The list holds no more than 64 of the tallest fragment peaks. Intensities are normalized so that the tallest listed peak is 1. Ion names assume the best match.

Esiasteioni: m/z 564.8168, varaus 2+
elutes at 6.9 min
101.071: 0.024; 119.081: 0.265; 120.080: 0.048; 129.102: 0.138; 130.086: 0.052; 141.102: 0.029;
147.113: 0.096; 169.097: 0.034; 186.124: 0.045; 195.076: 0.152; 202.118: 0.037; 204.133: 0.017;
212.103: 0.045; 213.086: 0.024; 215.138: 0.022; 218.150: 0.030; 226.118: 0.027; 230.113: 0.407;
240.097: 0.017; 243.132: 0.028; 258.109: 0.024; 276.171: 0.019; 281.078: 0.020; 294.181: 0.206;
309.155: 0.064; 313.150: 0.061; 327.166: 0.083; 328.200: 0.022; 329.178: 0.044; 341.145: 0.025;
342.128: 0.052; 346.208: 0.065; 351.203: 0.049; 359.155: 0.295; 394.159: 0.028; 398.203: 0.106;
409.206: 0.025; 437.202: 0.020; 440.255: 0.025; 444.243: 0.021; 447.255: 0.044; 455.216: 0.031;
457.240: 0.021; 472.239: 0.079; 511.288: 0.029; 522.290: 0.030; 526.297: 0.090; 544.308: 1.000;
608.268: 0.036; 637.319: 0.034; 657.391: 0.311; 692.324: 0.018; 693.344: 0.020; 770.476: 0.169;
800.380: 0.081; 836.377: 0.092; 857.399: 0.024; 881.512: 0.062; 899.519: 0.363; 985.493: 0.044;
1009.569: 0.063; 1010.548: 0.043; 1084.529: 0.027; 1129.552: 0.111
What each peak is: y(1) (147.113), y(2) (218.150), y(3) (346.208), y(4) (447.255), y(5) (544.308), y(6) (657.391), y(7) (770.476), y(8) (899.519), b(2) (230.113), b(3) (359.155), b(4) (472.239), y(1)-H2O (129.102), y(1)-NH3 (130.086), y(3)-H2O (328.200), y(3)-NH3 (329.178), y(5)-H2O (526.297), y(8)-H2O (881.512), y(9)-H2O (1009.569), y(9)-NH3 (1010.548), b(2)-H2O (212.103), b(2)-NH3 (213.086), b(3)-H2O (341.145), b(3)-NH3 (342.128), b(4)-NH3 (455.216), a(2) (202.118), a(4) (444.243), int. EI-CO (215.138), int. QE-H2O (240.097), int. EI (243.132), int. QE (258.109), int. PTQ-H2O (309.155), int. PTQ (327.166), int. PTQA (398.203), Imm-Q (101.071)
Peptide matches:
1) TQEIIPTQAK	very high
Modifications: none
Molecular formula: C49H85N13O17
Monoisotopic mass: 1127.6186 Da
Precursor mass error: +0.4 ppm
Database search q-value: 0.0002
Stretches of unproven order: T1-Q2

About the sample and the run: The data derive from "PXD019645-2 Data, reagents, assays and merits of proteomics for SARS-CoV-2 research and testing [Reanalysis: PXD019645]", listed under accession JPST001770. The proteins underwent trypsin digestion. Measured on Orbitrap Fusion Lumos.